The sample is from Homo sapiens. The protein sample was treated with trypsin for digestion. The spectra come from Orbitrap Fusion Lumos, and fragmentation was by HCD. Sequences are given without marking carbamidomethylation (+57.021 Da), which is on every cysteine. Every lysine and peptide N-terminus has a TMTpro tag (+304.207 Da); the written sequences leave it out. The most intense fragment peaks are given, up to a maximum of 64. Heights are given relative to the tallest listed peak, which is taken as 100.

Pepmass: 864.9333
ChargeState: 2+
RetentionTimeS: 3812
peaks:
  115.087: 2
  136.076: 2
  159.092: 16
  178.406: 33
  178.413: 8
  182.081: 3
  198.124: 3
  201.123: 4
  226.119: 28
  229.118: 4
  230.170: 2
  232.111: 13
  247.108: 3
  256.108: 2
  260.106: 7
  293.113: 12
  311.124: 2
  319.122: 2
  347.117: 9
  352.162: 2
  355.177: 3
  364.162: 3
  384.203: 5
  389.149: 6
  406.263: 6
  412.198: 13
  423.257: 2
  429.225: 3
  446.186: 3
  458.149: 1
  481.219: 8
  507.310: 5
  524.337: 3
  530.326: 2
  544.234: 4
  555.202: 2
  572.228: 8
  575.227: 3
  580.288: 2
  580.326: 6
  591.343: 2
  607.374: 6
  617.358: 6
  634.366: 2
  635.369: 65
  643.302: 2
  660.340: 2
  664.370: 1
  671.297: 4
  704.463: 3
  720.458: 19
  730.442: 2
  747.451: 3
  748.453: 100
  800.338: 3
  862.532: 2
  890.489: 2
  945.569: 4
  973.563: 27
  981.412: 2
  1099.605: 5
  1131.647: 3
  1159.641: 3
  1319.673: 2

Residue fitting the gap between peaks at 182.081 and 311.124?
Peak-to-peak difference 129.043; matches glutamate (E), residue mass 129.043.

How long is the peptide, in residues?
It contains 11 residues.

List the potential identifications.
TTQIPQWCVEY 99%

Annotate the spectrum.
y1	182.081
y2	311.124
y7	981.412
b1	406.263
b2	507.310
b3	635.369
b4	748.453
b6	973.563
b7	1159.641
b8	1319.673
y2-H2O	293.113
b3-H2O	617.358
b4-H2O	730.442
a3	607.374
a4	720.458
a6	945.569
a7	1131.647
PQ-CO internal	198.124
VE-CO internal	201.123
PQ internal	226.119
VE internal	229.118
CV-CO internal	232.111
CV internal	260.106
WC-CO internal	319.122
WC internal	347.117
CVE internal	389.149
PQW internal	412.198
WCV internal	446.186
PQWC internal	572.228
WCVE internal	575.227
PQWCV internal	671.297
PQWCVE internal	800.338
imm. Y	136.076
imm. W	159.092

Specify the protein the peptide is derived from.
ATP-dependent RNA helicase DHX15 (DHX15, O43143), residues 167 to 177.

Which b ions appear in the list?
b1, b2, b3, b4, b6, b7 and b8.